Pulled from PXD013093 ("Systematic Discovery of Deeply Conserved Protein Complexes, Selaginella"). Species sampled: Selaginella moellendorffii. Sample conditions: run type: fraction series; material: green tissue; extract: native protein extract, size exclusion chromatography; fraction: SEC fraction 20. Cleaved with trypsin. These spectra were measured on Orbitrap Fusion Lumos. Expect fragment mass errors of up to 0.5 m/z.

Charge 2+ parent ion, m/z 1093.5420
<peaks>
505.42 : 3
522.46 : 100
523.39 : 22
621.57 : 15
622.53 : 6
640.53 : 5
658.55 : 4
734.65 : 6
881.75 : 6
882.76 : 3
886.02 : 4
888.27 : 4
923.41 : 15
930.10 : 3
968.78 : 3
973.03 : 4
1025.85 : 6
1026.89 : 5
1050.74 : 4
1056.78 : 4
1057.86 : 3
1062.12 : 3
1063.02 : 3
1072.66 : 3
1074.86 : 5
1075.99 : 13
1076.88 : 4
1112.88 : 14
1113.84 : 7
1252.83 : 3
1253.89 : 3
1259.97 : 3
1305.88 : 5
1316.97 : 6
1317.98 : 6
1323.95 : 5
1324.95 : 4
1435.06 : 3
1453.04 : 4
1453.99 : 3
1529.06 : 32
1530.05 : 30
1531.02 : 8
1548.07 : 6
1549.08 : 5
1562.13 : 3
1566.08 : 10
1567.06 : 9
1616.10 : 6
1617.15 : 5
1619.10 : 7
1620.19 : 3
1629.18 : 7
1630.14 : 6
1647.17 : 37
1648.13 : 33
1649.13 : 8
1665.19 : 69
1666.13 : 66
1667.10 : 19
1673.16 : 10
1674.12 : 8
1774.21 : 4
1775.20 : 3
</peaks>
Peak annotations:
522.46 → y4
621.57 → y5 +V
734.65 → y6 +L
881.75 → y7 +F
968.78 → y8 +S
1025.85 → y9 +G
1112.88 → y10 +S
1259.97 → y11 +F
1316.97 → y12 +G
1529.06 → y14 +PD
1616.10 → y15 +S
1673.16 → y16 +G
1774.21 → y17 +T
923.41 → y18²⁺ +A
658.55 → b7
1074.86 → b11
1305.88 → b14 +SGS
1453.04 → b15 +F
1566.08 → b16 +L
1665.19 → b17 +V
505.42 → y4-NH3
640.53 → b7-H2O
1056.78 → b11-H2O
1435.06 → b15-H2O
1548.07 → b16-H2O
1647.17 → b17-H2O
523.39 → y4 iso1
622.53 → y5 iso1
882.76 → y7 iso1
1026.89 → y9 iso1
1057.86 → b11-H2O iso1
1113.84 → y10 iso1
1317.98 → y12 iso1
1453.99 → b15 iso1
1530.05 → y14 iso1
1549.08 → b16-H2O iso1
1567.06 → b16 iso1
1617.15 → y15 iso1
1648.13 → b17-H2O iso1
1666.13 → b17 iso1
1674.12 → y16 iso1
1775.20 → y17 iso1
Leading candidate: ELVATGSPDGFSGSFLVPSYR
How sure: 0.99
Mods: none
Calculated monoisotopic mass: 2185.0691 Da
Precursor mass error: +0.1 ppm
Explained intensity: 83%
Backbone bonds with an ion: 14 of 20
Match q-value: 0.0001